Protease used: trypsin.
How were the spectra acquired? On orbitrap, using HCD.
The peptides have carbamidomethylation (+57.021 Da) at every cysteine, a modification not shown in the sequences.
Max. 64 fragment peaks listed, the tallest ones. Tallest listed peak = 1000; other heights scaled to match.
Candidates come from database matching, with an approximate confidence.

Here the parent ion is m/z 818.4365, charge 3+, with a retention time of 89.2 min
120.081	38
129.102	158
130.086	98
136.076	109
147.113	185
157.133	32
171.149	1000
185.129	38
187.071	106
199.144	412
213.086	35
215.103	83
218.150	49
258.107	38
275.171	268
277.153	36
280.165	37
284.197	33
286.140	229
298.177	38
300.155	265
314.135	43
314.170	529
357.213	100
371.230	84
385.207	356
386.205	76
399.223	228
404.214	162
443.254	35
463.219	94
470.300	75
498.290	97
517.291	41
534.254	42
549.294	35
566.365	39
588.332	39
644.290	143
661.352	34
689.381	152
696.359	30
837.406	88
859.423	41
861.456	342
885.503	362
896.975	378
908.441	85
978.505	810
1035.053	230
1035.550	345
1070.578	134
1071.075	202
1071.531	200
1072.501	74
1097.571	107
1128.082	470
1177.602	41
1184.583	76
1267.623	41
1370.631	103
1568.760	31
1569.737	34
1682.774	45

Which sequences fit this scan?
1. VVDALYAPLREEPDPVTALEGAK [near certain, 99%]

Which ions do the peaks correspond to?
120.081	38 ?
129.102	158 y1-H2O
130.086	98 y1-NH3
136.076	109 Y immonium
147.113	185 y1
157.133	32 internal AL-CO
171.149	1000 a2
185.129	38 internal AL
187.071	106 internal DA
199.144	412 b2
213.086	35 internal PD
215.103	83 internal VD
218.150	49 y2
258.107	38 internal EGA
275.171	268 y3
277.153	36 internal LY
280.165	37 internal PVT-H2O
284.197	33 ?
286.140	229 internal VDA
298.177	38 internal PVT
300.155	265 internal DAL
314.135	43 ?
314.170	529 b3
357.213	100 a4
371.230	84 ?
385.207	356 b4
386.205	76 y4-H2O
399.223	228 internal VDAL
404.214	162 y4
443.254	35 y9^2
463.219	94 internal DALY
470.300	75 ?
498.290	97 b5
517.291	41 y5
534.254	42 ?
549.294	35 y11^2
566.365	39 ?
588.332	39 y6
644.290	143 ?
661.352	34 b6
689.381	152 y7
696.359	30 ?
837.406	88 ?
859.423	41 ?
861.456	342 y16^2
885.503	362 y9
896.975	378 y17^2
908.441	85 ?
978.505	810 y18^2
1035.053	230 y19^2
1035.550	345 y19^2 13C
1070.578	134 ?
1071.075	202 ?
1071.531	200 ?
1072.501	74 ?
1097.571	107 y11
1128.082	470 y21^2
1177.602	41 y22^2
1184.583	76 ?
1267.623	41 ?
1370.631	103 ?
1568.760	31 ?
1569.737	34 ?
1682.774	45 ?

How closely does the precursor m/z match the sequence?
From the calculated m/z, 818.4356, an error of +1.1 ppm follows.

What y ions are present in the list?
y1, y2, y3, y4, y5, y6, y7, y9, y11, y16, y17, y18, y19, y21 and y22.